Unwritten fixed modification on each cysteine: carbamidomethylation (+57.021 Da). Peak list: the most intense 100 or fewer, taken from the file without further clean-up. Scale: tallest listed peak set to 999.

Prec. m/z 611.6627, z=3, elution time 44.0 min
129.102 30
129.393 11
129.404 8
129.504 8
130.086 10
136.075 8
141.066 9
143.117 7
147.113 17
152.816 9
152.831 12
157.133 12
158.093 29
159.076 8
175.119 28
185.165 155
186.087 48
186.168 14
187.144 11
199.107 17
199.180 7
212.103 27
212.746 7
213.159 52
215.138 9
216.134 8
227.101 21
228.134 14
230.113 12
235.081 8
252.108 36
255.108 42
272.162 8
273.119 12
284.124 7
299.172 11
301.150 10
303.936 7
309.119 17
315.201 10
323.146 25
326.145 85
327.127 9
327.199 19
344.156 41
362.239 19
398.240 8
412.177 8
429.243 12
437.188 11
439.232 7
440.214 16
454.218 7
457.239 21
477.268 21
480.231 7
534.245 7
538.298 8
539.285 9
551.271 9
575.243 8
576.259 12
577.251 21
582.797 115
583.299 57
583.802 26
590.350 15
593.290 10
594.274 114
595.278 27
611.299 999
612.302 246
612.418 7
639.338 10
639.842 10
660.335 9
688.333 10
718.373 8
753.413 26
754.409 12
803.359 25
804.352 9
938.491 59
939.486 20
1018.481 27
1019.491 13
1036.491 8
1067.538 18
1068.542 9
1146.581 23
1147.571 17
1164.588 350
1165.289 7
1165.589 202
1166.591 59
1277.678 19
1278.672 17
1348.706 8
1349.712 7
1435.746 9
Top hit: VLNASAIPEGQYIDSKK
Chance of being right: 99%
PTMs: none
Chemical formula: C81H133N21O27
Calculated mass: 1831.9680 Da
Error: -0.9 ppm
Bonds covered: 13 of 16
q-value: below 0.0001
Observed mass: 1831.966 Da
Order taken from the database: V1-L2, G10-Q11, S15-K16
Fragment assignments: 129.10 [y1-H2O]; 130.09 [y1-NH3]; 136.08 [imm. Y]; 141.07 [internal AS-H2O]; 147.11 [y1]; 158.09 [internal NA-CO]; 159.08 [internal AS]; 185.17 [a2]; 186.09 [internal NA]; 186.17 [a2 isotope]; 199.11 [internal PE-CO]; 212.10 [internal ASA-H2O]; 213.16 [b2]; 216.13 [internal SK]; 227.10 [internal PE]; 228.13 [internal LN]; 230.11 [internal ASA]; 255.11 [internal NAS-H2O]; 272.16 [internal SAI]; 273.12 [internal NAS]; 284.12 [internal PEG]; 299.17 [internal LNA]; 327.20 [b3]; 344.16 [internal NASA]; 362.24 [y3]; 398.24 [b4]; 477.27 [y4]; 538.30 [b6-H2O]; 539.29 [b6-NH3]; 575.24 [internal PEGQY]; 582.80 [y10 2+]; 583.30 [y10 2+ isotope]; 583.80 [y10 2+ 2nd isotope]; 590.35 [y5]; 639.34 [y11 2+]; 639.84 [y11 2+ isotope]; 688.33 [internal PEGQYI]; 718.37 [y13 2+]; 753.41 [y6]; 938.49 [y8]; 1067.54 [y9]; 1068.54 [y9 isotope]; 1146.58 [y10-H2O]; 1147.57 [y10-NH3]; 1164.59 [y10]; 1165.59 [y10 isotope]; 1166.59 [y10 2nd isotope]; 1277.68 [y11]; 1278.67 [y11 isotope]; 1348.71 [y12]; 1349.71 [y12 isotope]; 1435.75 [y13]

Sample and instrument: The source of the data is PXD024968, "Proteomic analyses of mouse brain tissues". In terms of species, the sample is from Mus musculus. Digested with trypsin. Setup: Q Exactive HF, HCD.